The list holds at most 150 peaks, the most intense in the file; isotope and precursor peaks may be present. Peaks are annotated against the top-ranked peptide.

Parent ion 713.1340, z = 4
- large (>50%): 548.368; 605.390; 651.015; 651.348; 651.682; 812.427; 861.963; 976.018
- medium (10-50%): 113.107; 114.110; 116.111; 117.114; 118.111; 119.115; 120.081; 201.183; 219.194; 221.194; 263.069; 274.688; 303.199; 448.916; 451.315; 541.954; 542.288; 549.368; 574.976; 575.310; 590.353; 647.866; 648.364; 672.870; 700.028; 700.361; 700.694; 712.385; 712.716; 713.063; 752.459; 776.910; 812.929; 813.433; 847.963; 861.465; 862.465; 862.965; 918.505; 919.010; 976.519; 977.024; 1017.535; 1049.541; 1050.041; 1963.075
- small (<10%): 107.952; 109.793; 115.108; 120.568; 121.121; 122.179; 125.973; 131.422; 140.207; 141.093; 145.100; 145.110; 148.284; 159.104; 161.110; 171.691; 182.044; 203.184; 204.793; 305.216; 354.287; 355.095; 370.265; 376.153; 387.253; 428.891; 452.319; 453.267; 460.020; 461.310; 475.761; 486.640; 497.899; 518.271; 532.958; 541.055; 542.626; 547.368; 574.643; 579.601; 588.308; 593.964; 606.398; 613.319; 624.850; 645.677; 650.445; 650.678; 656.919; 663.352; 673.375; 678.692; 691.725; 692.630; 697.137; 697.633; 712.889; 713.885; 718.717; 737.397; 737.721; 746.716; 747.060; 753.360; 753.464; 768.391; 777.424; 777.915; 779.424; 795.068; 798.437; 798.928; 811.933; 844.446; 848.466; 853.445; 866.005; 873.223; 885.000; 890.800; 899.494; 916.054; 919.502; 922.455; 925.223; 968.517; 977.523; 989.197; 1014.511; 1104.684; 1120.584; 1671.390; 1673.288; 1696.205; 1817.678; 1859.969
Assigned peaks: 451.32 [y1 +K(+304.21)]; 548.37 [y2 +P]; 274.69 [y2(2+)]; 605.39 [y3 +G]; 303.20 [y3(2+)]; 752.46 [y4 +F]; 899.49 [y5 +M(+15.99)]; 1014.51 [y6 +D]; 590.35 [b5(2+)]; 647.87 [b6(2+) +D]; 776.91 [b8(2+) +EE]; 518.27 [b8(3+)]; 812.43 [b9(2+) +A]; 541.95 [b9(3+)]; 861.96 [b10(2+) +V]; 574.98 [b10(3+)]; 918.51 [b11(2+) +I]; 976.02 [b12(2+) +D]; 651.02 [b12(3+)]; 1049.54 [b13(2+) +M(+15.99)]; 700.03 [b13(3+)]; 768.39 [b8-NH3(2+)]; 853.45 [b10-NH3(2+)]; 697.14 [precursor-CH4SO(4+)]; 263.07 [DM(+15.99) internal]; 376.15 [IDM(+15.99) internal]; 305.22 [whole tag]; 113.11 [tag reporter]; 114.11 [tag reporter]; 115.11 [tag reporter]; 116.11 [tag reporter]; 117.11 [tag reporter]; 118.11 [tag reporter]; 119.12 [tag reporter]; 121.12 [tag reporter]; 452.32 [y1+i]; 542.29 [b9(3+)+i]; 542.63 [b9(3+)+2i]; 549.37 [y2+i]; 575.31 [b10(3+)+i]; 606.40 [y3+i]; 648.36 [b6(2+)+i]; 651.35 [b12(3+)+i]; 651.68 [b12(3+)+2i]; 700.36 [b13(3+)+i]; 700.69 [b13(3+)+2i]; 753.46 [y4+i]; 777.42 [b8(2+)+i]; 777.92 [b8(2+)+2i]; 812.93 [b9(2+)+i]; 813.43 [b9(2+)+2i]; 862.47 [b10(2+)+i]; 862.97 [b10(2+)+2i]; 919.01 [b11(2+)+i]; 919.50 [b11(2+)+2i]; 976.52 [b12(2+)+i]; 977.02 [b12(2+)+2i]; 977.52 [b12(2+)+3i]; 1050.04 [b13(2+)+i]
Matches:
1. (+304.21)-NRK(+304.21)GDDEEAVIDM(+15.99)FGPK(+304.21) (99%)
Modifications: an iTRAQ 8-plex tag on the N-terminus, an iTRAQ 8-plex tag on K3, oxidation on M13 and an iTRAQ 8-plex tag on K17 | Calculated monoisotopic mass: 2848.5157 Da | Share of listed intensity explained: 69% | Measured neutral mass: 2848.507 Da

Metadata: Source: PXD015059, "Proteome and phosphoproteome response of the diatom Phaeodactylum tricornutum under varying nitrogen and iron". Origin (species): Phaeodactylum tricornutum. Instrument for these spectra: LTQ Orbitrap Velos.